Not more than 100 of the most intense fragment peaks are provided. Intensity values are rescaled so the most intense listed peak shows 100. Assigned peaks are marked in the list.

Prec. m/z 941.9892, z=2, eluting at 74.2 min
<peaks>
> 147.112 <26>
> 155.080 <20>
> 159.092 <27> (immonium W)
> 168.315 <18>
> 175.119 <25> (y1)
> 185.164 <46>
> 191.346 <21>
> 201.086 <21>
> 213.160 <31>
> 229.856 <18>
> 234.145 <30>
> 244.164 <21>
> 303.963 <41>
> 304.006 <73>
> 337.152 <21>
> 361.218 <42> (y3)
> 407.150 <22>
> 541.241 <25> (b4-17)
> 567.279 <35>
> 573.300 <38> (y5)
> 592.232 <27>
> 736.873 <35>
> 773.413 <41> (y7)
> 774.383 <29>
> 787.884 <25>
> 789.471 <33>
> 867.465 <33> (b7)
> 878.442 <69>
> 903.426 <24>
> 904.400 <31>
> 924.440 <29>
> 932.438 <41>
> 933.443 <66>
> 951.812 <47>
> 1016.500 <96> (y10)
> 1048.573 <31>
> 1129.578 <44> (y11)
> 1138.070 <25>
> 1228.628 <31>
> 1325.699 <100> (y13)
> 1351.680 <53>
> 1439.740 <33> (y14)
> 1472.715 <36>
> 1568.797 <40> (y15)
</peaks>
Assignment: KWENPVLGADSLPDSVR
Est. probability: 0.99
Molecular formula: C83H131N23O27 | Theoretical neutral mass: 1881.9585 Da | Mass error: +2.9 ppm | Share of listed intensity explained: 34% | Bonds covered: 9 of 16 | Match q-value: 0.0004 | Protein: LIM domain and actin binding 1 (LIMA1, A0A3Q1MSV9) | Residues: 75-91 | Organism: Bos taurus | Order not fixed by the main ion series: K1-W2, P5-V6, G8-D10, S11-L12, P13-D14, S15-V16

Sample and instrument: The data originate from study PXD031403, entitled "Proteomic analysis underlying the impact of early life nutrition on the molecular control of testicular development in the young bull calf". This one is from Bos taurus. Sample conditions: material: testes parenchyma. Digestion of the proteins employed trypsin. Fragmentation was carried out by HCD, with Q Exactive as the instrument.